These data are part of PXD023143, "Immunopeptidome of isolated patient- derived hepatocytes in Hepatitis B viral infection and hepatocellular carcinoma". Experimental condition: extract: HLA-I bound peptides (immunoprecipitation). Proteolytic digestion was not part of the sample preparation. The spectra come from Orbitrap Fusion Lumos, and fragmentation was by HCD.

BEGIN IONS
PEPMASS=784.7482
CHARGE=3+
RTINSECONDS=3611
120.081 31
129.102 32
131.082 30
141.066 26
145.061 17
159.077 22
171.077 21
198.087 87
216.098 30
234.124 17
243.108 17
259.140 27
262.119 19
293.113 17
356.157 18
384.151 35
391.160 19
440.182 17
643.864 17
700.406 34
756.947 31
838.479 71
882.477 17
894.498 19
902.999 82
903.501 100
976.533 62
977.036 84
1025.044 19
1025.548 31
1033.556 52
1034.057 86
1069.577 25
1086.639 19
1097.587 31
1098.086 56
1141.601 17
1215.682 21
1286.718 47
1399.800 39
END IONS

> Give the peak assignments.
120.081 → imm(F)
131.082 → a2
141.066 → b2-H2O
145.061 → internal SG
159.077 → b2
198.087 → b3-H2O
216.098 → b3
234.124 → internal NF-CO
243.108 → internal GAN
262.119 → internal NF
293.113 → internal EY
384.151 → b5-NH3
391.160 → internal NFE
440.182 → internal FEY
643.864 → y12^2+
700.406 → y13^2+
756.947 → y14^2+
838.479 → y15^2+
902.999 → y16^2+
903.501 → y16^2+ M+1
976.533 → y17^2+
977.036 → y17^2+ M+1
1025.044 → y18-NH3^2+
1025.548 → y18-NH3^2+ M+1
1033.556 → y18^2+
1034.057 → y18^2+ M+1
1086.639 → y10
1097.587 → y20^2+
1098.086 → y20^2+ M+1
1215.682 → y11
1286.718 → y12
1399.800 → y13

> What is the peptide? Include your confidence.
ASGANFEYIIAEKRGKNNTVGL - 99%

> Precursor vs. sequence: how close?
Against the calculated m/z of 784.7484, the error is -0.2 ppm.

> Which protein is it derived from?
Enoyl-CoA hydratase, mitochondrial (ECHS1, P30084), residues 28 to 49.

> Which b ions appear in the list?
b2 and b3.